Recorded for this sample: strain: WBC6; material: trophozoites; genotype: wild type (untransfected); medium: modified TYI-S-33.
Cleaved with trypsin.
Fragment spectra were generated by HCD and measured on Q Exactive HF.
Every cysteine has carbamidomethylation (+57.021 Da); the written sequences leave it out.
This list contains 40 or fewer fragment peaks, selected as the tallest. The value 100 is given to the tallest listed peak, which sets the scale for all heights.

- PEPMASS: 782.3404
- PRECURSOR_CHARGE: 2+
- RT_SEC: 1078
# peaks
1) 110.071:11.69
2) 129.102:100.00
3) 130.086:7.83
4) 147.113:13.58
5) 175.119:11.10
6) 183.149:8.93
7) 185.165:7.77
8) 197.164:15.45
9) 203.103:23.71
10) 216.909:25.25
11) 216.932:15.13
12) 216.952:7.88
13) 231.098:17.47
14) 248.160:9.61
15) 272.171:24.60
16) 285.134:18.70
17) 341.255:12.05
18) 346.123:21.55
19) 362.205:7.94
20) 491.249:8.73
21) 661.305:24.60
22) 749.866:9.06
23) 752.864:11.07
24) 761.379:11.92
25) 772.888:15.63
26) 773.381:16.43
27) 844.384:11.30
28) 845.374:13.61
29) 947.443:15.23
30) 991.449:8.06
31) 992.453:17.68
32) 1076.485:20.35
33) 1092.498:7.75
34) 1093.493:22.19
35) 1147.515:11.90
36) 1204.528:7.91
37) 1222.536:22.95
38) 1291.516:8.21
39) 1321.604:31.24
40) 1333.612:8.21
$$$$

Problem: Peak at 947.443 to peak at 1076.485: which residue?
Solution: Gap: 129.042 | Match: glutamate (E) | Residue mass: 129.043

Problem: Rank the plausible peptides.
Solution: TEDAAEDATNDNLGK (0.99)

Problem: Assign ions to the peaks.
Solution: y(1)-18 = 129.102 | y(1)-17 = 130.086 | y(1) = 147.113 | a(2) = 203.103 | b(2) = 231.098 | b(3) = 346.123 | y(7) = 761.379 | y(9) = 947.443 | y(10) = 1076.485 | y(11) = 1147.515
Looks chimeric with: KIVETFSHEENTK [z=2] - y(2) = 248.160 | b(3) = 341.255 | y(3) = 362.205 | y(4) = 491.249 | y(7) = 844.384 | y(8) = 991.449 | y(9) = 1092.498